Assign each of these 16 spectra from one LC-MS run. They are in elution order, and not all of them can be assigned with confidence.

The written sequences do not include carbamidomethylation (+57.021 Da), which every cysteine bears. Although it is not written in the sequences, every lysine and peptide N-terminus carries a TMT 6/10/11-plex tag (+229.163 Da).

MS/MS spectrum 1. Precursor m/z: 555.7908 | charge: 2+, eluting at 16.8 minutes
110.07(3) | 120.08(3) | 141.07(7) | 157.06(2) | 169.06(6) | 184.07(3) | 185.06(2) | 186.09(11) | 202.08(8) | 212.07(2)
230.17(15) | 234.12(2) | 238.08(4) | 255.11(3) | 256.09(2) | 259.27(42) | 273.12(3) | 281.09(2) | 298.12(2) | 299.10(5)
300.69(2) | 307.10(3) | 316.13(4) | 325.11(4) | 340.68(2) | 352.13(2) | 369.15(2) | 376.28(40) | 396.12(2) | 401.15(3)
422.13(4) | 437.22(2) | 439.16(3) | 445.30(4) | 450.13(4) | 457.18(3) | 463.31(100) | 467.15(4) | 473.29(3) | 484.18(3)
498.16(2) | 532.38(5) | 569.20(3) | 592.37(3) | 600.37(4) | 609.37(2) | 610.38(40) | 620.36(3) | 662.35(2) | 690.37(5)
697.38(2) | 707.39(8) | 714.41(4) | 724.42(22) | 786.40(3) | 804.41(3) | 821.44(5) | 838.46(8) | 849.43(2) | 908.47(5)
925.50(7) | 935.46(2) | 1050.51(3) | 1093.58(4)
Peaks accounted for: no assignments
Putative IDs: unassigned
Precursor neutral mass: 1109.567 Da

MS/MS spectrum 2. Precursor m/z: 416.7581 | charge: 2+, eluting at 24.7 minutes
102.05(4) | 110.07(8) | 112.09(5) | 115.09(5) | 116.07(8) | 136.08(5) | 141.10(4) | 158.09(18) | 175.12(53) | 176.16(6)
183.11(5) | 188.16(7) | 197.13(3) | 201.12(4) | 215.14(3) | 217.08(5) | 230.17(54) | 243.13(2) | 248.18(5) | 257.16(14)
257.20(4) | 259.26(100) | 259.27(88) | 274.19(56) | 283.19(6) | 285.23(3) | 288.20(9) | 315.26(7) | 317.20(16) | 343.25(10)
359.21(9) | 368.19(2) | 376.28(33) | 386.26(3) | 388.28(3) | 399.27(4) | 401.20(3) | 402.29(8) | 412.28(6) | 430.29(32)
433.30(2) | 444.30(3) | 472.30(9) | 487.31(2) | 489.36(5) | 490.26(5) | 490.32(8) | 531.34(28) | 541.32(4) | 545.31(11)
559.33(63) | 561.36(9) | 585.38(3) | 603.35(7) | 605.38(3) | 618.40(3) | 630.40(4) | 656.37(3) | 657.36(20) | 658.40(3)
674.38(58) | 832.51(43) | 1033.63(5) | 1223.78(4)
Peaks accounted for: no assignments
Putative IDs: unassigned
Precursor neutral mass: 831.502 Da

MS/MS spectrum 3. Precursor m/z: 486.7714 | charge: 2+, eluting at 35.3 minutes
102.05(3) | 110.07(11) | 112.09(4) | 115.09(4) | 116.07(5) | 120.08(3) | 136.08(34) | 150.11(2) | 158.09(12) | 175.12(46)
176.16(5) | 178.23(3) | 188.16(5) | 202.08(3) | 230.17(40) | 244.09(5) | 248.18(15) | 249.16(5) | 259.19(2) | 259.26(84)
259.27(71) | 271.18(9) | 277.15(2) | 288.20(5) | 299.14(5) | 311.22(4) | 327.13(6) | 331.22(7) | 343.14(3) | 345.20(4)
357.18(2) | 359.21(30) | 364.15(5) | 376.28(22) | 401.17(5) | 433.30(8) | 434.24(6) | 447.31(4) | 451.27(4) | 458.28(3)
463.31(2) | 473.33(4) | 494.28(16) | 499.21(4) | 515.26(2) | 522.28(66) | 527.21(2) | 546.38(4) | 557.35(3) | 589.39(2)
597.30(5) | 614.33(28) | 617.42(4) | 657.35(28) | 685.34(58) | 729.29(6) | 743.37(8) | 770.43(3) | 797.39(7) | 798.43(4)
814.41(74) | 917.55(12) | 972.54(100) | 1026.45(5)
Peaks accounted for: no assignments
Putative IDs: unidentified
Precursor neutral mass: 971.528 Da

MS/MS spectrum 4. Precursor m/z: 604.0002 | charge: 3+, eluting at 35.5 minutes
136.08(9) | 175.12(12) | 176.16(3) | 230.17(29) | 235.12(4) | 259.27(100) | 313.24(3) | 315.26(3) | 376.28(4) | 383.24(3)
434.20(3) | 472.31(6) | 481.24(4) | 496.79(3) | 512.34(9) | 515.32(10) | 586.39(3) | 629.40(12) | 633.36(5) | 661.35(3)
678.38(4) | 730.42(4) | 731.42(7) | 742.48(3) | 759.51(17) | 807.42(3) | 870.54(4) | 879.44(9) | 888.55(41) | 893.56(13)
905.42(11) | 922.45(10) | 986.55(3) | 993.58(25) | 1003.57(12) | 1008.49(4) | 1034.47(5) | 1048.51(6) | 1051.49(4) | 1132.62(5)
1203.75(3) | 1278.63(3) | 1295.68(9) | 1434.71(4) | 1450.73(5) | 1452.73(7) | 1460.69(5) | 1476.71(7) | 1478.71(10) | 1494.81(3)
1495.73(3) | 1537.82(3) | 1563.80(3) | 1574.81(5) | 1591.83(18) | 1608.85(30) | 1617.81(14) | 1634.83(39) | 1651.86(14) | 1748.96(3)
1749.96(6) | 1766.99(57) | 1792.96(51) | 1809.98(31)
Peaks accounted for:
175.12 y1 +R
759.51 y4 +INK
888.55 y5 +E
1278.63 b9
629.40 y3-NH3
742.48 y4-NH3
870.54 y5-H2O
136.08 immonium Y
230.17 tag ion
Putative IDs:
- GTYAHYEINKR 0.55
Precursor neutral mass: 1808.979 Da

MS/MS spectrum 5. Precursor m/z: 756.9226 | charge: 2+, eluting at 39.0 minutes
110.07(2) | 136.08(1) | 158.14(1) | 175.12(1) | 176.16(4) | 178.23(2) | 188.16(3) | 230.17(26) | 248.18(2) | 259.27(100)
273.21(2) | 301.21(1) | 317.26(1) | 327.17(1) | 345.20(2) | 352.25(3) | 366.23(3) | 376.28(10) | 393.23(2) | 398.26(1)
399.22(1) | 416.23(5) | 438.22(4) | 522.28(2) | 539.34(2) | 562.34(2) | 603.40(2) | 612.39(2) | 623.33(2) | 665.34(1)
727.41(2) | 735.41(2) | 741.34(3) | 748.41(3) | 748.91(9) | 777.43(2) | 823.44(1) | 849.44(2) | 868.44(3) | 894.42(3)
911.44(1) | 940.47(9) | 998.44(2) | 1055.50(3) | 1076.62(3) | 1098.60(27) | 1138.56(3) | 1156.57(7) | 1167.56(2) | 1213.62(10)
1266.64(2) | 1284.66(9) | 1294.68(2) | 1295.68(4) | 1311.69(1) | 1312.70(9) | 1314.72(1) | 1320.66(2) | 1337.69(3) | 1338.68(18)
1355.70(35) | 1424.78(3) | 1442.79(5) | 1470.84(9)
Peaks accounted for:
376.28 y1 +K
562.34 y3 +GE
777.43 y5 +SQ
393.23 b1 +Y
522.28 b2 +E
623.33 b3 +T
823.44 b5 +LS
748.41 precursor-NH3++
136.08 immonium Y
230.17 tag ion
Putative IDs:
- YETLSQGEK 0.80
Precursor neutral mass: 1511.831 Da

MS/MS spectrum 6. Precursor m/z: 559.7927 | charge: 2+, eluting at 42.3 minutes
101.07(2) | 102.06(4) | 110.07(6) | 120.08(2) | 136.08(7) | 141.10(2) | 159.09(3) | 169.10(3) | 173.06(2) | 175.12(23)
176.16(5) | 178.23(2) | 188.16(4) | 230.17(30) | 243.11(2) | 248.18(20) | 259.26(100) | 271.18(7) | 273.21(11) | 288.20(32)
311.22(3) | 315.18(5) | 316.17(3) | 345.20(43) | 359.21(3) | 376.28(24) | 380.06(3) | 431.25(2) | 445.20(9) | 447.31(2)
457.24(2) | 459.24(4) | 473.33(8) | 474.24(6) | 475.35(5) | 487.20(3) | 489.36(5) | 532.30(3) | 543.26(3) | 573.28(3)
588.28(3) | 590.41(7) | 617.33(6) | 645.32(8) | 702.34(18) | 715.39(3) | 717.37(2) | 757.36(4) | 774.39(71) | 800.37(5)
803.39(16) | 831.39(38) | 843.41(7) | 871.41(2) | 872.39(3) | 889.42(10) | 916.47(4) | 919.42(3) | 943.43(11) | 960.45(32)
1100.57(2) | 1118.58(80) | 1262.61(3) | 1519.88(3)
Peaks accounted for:
175.12 y1 +R
288.20 y2 +I
774.39 y6
345.20 b1 +D
645.32 b3 +YH
831.39 b5 +DA
271.18 y2-NH3
457.24 y4-NH3
757.36 y6-NH3
617.33 a3
803.39 a5
1118.58 precursor
487.20 int. YHDA
110.07 immonium H
136.08 immonium Y
230.17 tag ion
Putative IDs:
- DYHDAIR 0.25
Precursor neutral mass: 1117.571 Da

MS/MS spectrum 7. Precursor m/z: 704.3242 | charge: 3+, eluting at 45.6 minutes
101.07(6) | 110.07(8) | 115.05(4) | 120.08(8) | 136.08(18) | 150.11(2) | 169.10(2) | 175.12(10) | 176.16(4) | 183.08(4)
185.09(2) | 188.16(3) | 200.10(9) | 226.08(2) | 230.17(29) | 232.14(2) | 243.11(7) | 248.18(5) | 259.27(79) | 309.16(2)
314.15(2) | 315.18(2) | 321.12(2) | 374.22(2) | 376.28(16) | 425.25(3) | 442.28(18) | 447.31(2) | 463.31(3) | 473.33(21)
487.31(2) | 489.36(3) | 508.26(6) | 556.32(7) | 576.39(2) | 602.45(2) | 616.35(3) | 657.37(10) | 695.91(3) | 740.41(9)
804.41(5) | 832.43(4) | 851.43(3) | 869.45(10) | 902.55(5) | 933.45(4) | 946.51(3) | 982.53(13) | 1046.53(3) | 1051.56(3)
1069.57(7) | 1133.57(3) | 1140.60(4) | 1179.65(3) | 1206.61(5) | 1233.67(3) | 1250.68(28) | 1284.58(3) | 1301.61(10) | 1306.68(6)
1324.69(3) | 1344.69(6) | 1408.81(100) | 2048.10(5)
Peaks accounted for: no assignments
Putative IDs: not identified
Precursor neutral mass: 2109.951 Da

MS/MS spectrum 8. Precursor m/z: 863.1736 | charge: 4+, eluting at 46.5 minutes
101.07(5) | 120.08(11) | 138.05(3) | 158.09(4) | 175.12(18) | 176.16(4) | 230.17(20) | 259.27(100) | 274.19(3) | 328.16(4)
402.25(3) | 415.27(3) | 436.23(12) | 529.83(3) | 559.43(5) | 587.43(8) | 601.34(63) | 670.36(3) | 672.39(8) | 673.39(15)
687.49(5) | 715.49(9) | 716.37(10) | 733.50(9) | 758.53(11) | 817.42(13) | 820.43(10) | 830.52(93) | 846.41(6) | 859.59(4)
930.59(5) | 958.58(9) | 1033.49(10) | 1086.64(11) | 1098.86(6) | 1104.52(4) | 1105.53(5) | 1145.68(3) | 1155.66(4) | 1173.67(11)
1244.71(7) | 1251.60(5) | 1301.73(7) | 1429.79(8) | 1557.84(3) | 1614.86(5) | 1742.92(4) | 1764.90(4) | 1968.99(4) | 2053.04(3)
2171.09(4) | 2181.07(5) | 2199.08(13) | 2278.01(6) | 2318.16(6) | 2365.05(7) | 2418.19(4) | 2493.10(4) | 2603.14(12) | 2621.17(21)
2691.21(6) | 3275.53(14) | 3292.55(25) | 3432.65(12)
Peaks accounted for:
175.12 y1 +R
274.19 y2 +V
402.25 y3 +Q
601.34 y5 +AQ
716.37 y6 +D
817.42 y7 +T
1033.49 y9 +SE
1104.52 y10 +A
1251.60 y11 +F
2278.01 y21
2365.05 y22 +S
2493.10 y23 +Q
2621.17 y24 +Q
587.43 b1 +K
715.49 b2 +Q
415.27 b3++ +N
2199.08 b16
3275.53 b26
158.09 y1-NH3
2603.14 y24-H2O
1155.66 b6-NH3
2181.07 b16-H2O
559.43 a1
687.49 a2
328.16 int. AQQ
101.07 immonium Q
120.08 immonium F
230.17 tag ion
Putative IDs:
- KQNQQSAAGQGQFGT[+79.9663]EFASETDAQQVR 0.45
- KQNQQS[+79.9663]AAGQGQFGTEFASETDAQQVR 0.45
These differ only in where the modification sits.
Precursor neutral mass: 3448.665 Da

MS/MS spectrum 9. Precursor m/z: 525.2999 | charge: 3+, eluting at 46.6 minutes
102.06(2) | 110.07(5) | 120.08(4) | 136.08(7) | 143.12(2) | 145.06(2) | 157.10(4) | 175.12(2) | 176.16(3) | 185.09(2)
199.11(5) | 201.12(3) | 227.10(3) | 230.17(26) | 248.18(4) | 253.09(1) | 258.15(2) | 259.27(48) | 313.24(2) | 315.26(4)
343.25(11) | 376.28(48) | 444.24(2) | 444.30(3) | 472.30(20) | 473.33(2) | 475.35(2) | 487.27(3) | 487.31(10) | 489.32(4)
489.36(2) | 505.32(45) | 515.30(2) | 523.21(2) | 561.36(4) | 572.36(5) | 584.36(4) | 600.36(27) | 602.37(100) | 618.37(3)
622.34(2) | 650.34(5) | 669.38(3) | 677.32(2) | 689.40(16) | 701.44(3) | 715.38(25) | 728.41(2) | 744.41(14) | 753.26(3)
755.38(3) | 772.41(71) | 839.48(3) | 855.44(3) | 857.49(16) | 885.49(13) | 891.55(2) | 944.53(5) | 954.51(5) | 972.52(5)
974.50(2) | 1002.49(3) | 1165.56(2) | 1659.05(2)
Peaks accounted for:
376.28 y1 +K
505.32 y2 +E
602.37 y3 +P
689.40 y4 +S
487.31 y2-H2O
584.36 y3-H2O
157.10 int. SP-CO
185.09 int. SP
199.11 int. PE-CO
201.12 int. IS
227.10 int. PE
102.06 immonium E
120.08 immonium F
230.17 tag ion
Putative IDs:
- FM[+15.9949]TFISPEK 0.65
Precursor neutral mass: 1572.878 Da

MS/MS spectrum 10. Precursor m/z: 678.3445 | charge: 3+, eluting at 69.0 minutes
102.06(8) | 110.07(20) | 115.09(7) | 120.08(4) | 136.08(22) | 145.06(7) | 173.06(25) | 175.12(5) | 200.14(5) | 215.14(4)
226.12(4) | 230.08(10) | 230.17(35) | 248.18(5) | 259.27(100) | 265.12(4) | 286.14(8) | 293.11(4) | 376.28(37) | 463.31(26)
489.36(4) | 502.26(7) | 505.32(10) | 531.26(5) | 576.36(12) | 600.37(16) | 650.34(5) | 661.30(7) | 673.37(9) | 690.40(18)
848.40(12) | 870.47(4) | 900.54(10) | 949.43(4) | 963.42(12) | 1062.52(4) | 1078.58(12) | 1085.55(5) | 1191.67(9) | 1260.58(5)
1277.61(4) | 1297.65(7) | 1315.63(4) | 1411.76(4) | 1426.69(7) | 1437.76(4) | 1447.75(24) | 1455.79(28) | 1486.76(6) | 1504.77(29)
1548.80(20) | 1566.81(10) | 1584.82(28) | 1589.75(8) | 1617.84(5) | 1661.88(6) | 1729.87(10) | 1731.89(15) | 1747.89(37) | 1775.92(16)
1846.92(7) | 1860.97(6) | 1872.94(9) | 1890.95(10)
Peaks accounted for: no assignments
Putative IDs: unidentified
Precursor neutral mass: 2032.012 Da

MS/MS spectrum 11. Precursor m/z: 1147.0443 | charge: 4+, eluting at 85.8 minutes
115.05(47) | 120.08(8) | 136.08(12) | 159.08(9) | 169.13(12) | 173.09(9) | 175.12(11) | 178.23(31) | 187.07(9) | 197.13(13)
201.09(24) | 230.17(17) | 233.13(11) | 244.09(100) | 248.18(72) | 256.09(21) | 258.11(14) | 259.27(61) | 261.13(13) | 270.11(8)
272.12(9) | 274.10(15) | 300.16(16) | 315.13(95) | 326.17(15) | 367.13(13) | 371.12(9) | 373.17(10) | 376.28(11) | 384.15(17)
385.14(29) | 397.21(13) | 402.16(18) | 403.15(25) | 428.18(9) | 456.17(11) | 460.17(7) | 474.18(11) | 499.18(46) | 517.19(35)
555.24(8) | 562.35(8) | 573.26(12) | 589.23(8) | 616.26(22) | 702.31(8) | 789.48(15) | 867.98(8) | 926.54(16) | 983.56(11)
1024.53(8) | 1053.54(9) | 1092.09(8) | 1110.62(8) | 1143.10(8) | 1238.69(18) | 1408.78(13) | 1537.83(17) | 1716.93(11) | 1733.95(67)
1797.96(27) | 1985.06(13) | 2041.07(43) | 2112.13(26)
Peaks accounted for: no assignments
Putative IDs: none found
Precursor neutral mass: 4584.148 Da

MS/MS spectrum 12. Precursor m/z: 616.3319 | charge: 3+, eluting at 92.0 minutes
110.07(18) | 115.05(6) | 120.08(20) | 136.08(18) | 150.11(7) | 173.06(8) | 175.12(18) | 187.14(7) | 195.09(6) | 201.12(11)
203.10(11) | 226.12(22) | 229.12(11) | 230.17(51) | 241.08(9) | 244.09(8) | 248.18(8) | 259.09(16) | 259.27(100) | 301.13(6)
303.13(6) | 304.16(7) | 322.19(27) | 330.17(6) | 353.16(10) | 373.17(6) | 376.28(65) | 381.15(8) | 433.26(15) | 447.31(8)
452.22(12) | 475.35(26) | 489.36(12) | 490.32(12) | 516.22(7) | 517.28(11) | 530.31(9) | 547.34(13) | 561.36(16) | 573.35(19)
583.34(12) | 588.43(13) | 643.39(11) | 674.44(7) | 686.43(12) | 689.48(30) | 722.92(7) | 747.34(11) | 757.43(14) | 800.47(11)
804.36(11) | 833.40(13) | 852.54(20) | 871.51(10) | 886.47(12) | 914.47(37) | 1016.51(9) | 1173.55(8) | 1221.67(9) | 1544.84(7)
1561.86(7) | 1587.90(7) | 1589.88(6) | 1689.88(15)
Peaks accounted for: no assignments
Putative IDs: no reliable match
Precursor neutral mass: 1845.974 Da

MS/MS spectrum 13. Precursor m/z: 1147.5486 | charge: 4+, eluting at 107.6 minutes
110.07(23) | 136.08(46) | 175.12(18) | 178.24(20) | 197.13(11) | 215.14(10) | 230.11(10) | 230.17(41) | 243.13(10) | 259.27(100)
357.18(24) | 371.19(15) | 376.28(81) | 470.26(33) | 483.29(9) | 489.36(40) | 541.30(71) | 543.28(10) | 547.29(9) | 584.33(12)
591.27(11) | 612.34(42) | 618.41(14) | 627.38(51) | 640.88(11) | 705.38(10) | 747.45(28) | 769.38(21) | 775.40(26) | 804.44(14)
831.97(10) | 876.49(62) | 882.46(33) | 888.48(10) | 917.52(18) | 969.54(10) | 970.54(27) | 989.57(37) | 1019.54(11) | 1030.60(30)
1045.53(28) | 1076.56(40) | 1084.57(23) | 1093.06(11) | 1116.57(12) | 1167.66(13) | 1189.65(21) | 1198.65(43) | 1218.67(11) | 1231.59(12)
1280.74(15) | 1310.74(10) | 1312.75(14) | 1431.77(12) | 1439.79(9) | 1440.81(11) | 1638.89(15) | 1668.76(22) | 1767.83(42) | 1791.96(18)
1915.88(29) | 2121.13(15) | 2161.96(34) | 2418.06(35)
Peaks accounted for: no assignments
Putative IDs: unidentified
Precursor neutral mass: 4586.165 Da

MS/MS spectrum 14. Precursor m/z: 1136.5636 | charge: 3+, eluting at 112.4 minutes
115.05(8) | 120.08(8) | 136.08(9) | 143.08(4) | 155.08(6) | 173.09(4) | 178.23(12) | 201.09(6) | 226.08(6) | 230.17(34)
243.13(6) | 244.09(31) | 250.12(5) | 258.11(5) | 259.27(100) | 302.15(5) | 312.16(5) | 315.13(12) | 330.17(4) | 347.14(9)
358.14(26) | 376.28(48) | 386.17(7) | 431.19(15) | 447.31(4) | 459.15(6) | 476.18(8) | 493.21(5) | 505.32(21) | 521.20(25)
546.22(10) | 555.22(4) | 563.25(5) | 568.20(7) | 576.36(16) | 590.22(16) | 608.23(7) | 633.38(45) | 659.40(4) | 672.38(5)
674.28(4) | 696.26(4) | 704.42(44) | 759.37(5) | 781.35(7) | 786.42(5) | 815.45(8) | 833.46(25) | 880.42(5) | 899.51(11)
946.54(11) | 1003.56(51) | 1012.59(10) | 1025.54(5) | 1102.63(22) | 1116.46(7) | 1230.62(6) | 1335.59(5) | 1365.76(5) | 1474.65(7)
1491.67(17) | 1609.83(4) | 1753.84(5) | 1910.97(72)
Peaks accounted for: no assignments
Putative IDs: no peptide assigned
Precursor neutral mass: 3406.669 Da

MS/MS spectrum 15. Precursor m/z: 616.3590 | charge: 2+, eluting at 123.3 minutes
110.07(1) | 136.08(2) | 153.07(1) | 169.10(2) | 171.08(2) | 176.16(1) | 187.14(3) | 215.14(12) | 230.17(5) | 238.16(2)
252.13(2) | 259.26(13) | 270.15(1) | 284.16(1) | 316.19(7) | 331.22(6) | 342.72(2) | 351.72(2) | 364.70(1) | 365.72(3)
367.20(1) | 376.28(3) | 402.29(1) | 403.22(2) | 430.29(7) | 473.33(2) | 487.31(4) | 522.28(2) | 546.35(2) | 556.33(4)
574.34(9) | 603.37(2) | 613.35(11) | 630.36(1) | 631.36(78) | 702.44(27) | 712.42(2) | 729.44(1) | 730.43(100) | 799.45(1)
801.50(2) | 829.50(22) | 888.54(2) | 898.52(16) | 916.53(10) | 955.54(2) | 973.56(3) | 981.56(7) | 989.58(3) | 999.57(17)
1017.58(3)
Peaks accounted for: no assignments
Putative IDs: not identified
Precursor neutral mass: 1230.703 Da

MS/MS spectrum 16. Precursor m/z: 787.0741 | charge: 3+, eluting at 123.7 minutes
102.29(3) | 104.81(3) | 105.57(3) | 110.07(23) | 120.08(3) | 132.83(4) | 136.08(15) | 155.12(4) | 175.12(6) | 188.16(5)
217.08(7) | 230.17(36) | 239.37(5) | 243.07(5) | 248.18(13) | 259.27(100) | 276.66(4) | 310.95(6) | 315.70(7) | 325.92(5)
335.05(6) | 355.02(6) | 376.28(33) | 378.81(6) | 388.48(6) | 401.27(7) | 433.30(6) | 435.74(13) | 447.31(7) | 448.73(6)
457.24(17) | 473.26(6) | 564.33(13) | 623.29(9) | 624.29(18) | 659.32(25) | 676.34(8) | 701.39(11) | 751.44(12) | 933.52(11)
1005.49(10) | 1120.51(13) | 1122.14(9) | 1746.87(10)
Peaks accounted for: no assignments
Putative IDs: unassigned
Precursor neutral mass: 2358.200 Da

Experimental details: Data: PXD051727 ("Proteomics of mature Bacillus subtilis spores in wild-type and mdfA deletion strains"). Source organism: Bacillus subtilis PY79. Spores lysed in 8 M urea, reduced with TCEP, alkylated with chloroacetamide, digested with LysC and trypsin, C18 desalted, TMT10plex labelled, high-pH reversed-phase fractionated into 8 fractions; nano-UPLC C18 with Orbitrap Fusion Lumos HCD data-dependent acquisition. Conditions of this sample: strain: PY79; material: mature spores; extract: high pH reversed-phase peptide fraction; fraction: 2. Proteins were proteolysed with trypsin.